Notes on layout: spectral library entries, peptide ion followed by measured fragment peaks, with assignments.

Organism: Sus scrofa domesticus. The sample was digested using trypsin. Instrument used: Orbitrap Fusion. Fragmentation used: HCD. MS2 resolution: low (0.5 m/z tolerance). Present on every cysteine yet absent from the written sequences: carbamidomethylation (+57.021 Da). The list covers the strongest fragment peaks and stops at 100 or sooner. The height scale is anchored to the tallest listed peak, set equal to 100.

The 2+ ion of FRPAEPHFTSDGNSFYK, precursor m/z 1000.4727
126.0: 12
129.1: 16 y1-H2O
130.2: 12
136.1: 20 Y immonium
138.1: 32
147.2: 21 y1
156.0: 7
167.9: 9
186.1: 13
204.0: 24
235.2: 8
245.2: 7
287.1: 60 b2-NH3
288.2: 7
292.2: 11 y2-H2O
293.1: 7
298.2: 13
304.1: 39 b2
305.1: 8
310.2: 48 y2
311.3: 9
313.1: 6
418.5: 8
444.3: 6 a4
457.2: 19 y3
472.3: 12 b4
483.3: 8
503.4: 7
544.2: 10 y4
563.9: 8
567.6: 10
573.3: 27 a5
601.3: 100 b5
602.2: 19 b5 M+1
628.5: 7
641.3: 9 y5-NH3
643.4: 9
644.5: 15
666.4: 7
684.9: 12
697.2: 8
715.4: 56 y6
716.4: 11 y6 M+1
729.1: 29
754.6: 8
763.5: 51 b14-H2O++
772.6: 29 b14++
807.4: 10 a7
823.4: 13
827.8: 9
828.6: 10
831.7: 11
832.4: 17
835.5: 37 b7
836.6: 22 b7 M+1
837.4: 24
838.3: 9
840.5: 8
845.8: 15
846.5: 22
848.8: 7 y15++
866.9: 11
871.4: 7
900.4: 7 y8-NH3
905.1: 10
917.6: 12 y8
918.7: 7 y8 M+1
923.8: 8
927.7: 25
930.5: 8
936.6: 12
939.1: 8
948.1: 32
954.4: 11
960.7: 7
967.4: 7
978.9: 11
982.5: 33 b8
983.4: 14 b8 M+1
991.8: 37 precursor-H2O++
992.6: 13
1018.4: 20 y9
1019.4: 12 y9 M+1
1039.7: 8
1055.3: 11
1071.5: 6
1072.5: 8
1083.5: 12 b9
1152.5: 7 b10-H2O
1165.5: 14 y10
1223.6: 6
1241.5: 9
1285.6: 46 b11
1286.6: 29 b11 M+1
1399.7: 27 y12
1400.6: 17 y12 M+1
1645.6: 7
1690.9: 7 b15
1696.8: 10 y15
1697.8: 9 y15 M+1
Assignment confidence: very high